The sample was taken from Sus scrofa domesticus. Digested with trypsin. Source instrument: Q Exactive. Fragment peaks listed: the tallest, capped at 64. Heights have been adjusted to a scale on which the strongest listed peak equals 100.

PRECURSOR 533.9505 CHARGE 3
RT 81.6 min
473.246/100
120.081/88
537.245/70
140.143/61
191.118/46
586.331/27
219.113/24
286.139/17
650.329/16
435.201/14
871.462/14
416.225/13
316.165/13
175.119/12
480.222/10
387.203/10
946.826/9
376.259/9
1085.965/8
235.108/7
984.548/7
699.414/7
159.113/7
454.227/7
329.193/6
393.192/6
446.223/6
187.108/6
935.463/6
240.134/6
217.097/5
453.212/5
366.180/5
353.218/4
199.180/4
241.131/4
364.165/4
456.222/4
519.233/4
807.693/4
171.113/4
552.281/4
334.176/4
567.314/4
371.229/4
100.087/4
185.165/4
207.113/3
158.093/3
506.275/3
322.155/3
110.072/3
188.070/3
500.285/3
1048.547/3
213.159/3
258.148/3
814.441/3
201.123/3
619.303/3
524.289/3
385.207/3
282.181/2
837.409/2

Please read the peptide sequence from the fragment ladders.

The precursor appears at m/z 533.9505 with charge 3+; its neutral mass is 1598.830 Da.

y series from the C-terminal end, starting value H2O + H+ (19.018):
y1 175.119: +156.101 = R
y2 322.155: +147.036 = M(+15.99)
y3 393.192: +71.037 = A
y4 480.222: +87.030 = S
y5 537.245: +57.023 = G
y6 650.329: +113.084 = L/I
y? 935.463: +285.134 = a gap (could be E + R, or V + W, in either order)
y? 1048.547: +113.084 = L/I
From the last y ion to the intact peptide (MH+): 551.29 = residues not identified by this step

b series, read from the N-terminus, beginning at a proton (1.007):
b2 219.113: +218.106 = a gap (could be A + F, in either order)
b3 366.180: +147.067 = F
b4 453.212: +87.032 = S
b5 552.281: +99.069 = V
b? 837.409: +285.128 = a gap (could be E + R, or V + W, in either order)

Joining the ladders at b 837.409 and y 935.463: 172.03 = residues not identified by this step
Joining the ladders at b 837.409 and y 650.329: 113.11 = L/I

These steps get as far as [gap 218.106]FSVL[gap 172.03]LLGSAM(+15.99)R, leaving the gaps open. Leu and Ile weigh the same, so both are written L.

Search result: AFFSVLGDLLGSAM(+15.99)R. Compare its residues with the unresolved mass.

218.106: AF, 218.106 by calculation
172.03: GD, 172.048 by calculation
The whole peptide comes to 1598.813 Da, against 1598.830 measured.

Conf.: good
Peak annotations: y1+ (175.119); y2+ (322.155); y3+ (393.192); y4+ (480.222); y5+ (537.245); y6+ (650.329); y9+ (935.463); y10+ (1048.547); b2+ (219.113); b3+ (366.180); b4+ (453.212); b5+ (552.281); b8+ (837.409); y1-NH3+ (158.093); y3-CH4SO+ (329.193); y4-CH4SO+ (416.225); y5-CH4SO+ (473.246); y5-H2O+ (519.233); y6-CH4SO+ (586.331); y7-CH4SO+ (699.414); y8-CH4SO+ (814.441); y9-CH4SO+ (871.462); y10-CH4SO+ (984.548); b4-H2O+ (435.201); a2+ (191.118); a5+ (524.289); int SV-CO (159.113); int LG (171.113); int VL-CO (185.165); int SV (187.108); int FS-CO (207.113); int VL (213.159); int FS-H2O (217.097); int FS (235.108); int LGD (286.139); int FSV-H2O (316.165); int FSV (334.176); int LLGS (371.229); int VLGD (385.207); F immonium (120.081)